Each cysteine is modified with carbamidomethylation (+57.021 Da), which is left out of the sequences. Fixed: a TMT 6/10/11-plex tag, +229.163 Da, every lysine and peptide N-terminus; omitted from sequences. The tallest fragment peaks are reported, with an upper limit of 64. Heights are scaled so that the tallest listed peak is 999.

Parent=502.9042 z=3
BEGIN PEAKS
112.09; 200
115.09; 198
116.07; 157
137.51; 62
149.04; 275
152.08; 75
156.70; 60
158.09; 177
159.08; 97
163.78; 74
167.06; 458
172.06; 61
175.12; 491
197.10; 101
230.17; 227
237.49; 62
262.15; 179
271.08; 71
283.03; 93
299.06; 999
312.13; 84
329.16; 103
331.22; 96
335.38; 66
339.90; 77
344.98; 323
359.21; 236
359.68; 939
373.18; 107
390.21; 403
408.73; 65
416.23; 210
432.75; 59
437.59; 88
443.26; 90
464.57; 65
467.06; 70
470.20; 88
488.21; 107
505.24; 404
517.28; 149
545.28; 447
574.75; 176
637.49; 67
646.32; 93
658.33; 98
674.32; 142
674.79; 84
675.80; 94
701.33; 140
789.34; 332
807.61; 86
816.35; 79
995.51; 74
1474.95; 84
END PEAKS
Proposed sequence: EGEEDGRDQSR
Probability: 99%
Mods: only the fixed ones | Elemental formula: C55[13C]4H96N19[15N]O26 | Explained intensity: 55% | Bond coverage: 9 of 10
Peak annotations:
imm(R-NH3)	112.09
y1-NH3+	158.09
y1+	175.12
intact tag	230.17
y2+	262.15
internal DGR	329.16
a1+	331.22
b1+	359.21
y6++	359.68
y3-NH3+	373.18
y3+	390.21
b2+	416.23
y4-NH3+	488.21
y4+	505.24
a3+	517.28
b3+	545.28
y10++	574.75
a4+	646.32
b4+	674.32
y6-NH3+	701.33
b5+	789.34
y7-NH3+	816.35

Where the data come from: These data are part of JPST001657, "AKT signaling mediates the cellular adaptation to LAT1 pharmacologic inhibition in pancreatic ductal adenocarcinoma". The analysed material came from Homo sapiens. Cell lysates digested, labelled with tandem mass tags, phosphopeptides enriched by immobilized metal affinity chromatography (stepwise elution fractions); LC-MS/MS on a Q Exactive with MS2-based TMT quantitation. The sample: strain: MIA PaCa-2; material: cells. Enzyme used for proteolysis: trypsin. The mass spectrometer was Q Exactive.